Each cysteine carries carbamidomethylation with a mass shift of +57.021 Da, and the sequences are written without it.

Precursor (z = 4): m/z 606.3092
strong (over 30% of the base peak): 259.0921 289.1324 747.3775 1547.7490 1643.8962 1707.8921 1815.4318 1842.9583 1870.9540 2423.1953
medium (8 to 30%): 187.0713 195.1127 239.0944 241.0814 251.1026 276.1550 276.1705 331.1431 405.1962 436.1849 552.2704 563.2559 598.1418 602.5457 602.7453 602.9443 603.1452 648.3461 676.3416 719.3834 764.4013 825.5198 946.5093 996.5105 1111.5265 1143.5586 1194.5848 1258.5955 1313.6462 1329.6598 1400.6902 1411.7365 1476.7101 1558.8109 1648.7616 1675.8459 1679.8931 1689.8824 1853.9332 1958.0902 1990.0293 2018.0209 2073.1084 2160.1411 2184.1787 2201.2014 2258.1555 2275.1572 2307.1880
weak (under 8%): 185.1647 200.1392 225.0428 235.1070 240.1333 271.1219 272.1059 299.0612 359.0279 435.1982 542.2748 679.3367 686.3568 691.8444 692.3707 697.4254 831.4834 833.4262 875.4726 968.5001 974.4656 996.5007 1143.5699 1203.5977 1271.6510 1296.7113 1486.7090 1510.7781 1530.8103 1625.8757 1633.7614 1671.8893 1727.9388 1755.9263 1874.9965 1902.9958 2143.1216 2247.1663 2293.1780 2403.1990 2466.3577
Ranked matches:
  DYRQIAKAYARIGNSYFKEE	99%
Chemical formula: C109H164N30O33; Theoretical neutral mass: 2421.2077 Da; Explained intensity: 40%; Cleavages seen: 12 of 19; Measured neutral mass: 2421.208 Da; Order not fixed by the main ion series: Y2-R3, A10-S15, K18-E19
Identified fragments: 251.1026 a_2; 259.0921 y_2-18; 405.1962 y_3; 435.1982 b_3; 552.2704 y_4; 563.2559 b_4; 648.3461 a_5; 676.3416 b_5; 719.3834 a_6; 747.3775 b_6; 875.4726 b_7; 946.5093 b_8; 1313.6462 y_11; 1476.7101 y_12; 1547.7490 y_13; 1675.8459 y_14; 1679.8931 a_15; 1689.8824 b_15-18; 1707.8921 b_15; 1842.9583 a_16; 1853.9332 b_16-17; 1870.9540 b_16; 1990.0293 a_17; 2018.0209 b_17; 2247.1663 a_19; 2275.1572 b_19; 2307.1880 y_19

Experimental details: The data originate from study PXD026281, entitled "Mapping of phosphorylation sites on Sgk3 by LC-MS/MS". Sample source (organism): Homo sapiens. Affinity- and ion-exchange-purified Sgk3 was reduced, alkylated with iodoacetamide, digested with GluC in urea/ammonium bicarbonate, and desalted on C18 stagetips. Nano-LC on a C18 column with a 60 min gradient, then data-dependent HCD on a Q Exactive HF or HF-X. Recorded for this sample: strain: HEK 293T cells (expression host); material: purified recombinant Sgk3 protein; extract: GluC digest. Enzyme used for proteolysis: Glu-C. Peaks come from MaxQuant's processed lists, in which most multiply charged fragments are given as 1+.